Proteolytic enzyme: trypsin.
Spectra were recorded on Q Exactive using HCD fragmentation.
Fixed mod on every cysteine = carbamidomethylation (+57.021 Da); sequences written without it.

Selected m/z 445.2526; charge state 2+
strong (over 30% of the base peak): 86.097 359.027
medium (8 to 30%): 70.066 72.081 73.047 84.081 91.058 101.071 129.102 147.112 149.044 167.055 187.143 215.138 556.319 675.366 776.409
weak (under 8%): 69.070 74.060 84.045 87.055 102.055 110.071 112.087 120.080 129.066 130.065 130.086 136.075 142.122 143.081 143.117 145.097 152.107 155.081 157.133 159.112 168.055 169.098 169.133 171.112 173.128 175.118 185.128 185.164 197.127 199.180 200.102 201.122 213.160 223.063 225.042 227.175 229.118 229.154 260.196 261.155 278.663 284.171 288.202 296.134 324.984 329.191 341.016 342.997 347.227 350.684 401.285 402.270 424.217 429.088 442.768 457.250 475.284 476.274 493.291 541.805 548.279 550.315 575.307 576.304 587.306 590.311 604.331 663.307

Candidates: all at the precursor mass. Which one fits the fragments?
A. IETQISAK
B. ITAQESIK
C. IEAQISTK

Option B. How many b and y ions does each candidate match? 2 for A, 8 for B and 2 for C.

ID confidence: almost certain, 99%
Peaks accounted for:
86.097 imm. L/I
187.143 a2
215.138 b2
147.112 y1
84.081 imm. K-NH3
675.366 y6
129.102 y1-H2O
101.071 imm. Q
776.409 y7
130.086 y1-NH3
74.060 imm. T
197.127 b2-H2O
260.196 y2
347.227 y3
84.045 imm. E-H2O
604.331 y5
476.274 y4
102.055 imm. E
587.306 y5-NH3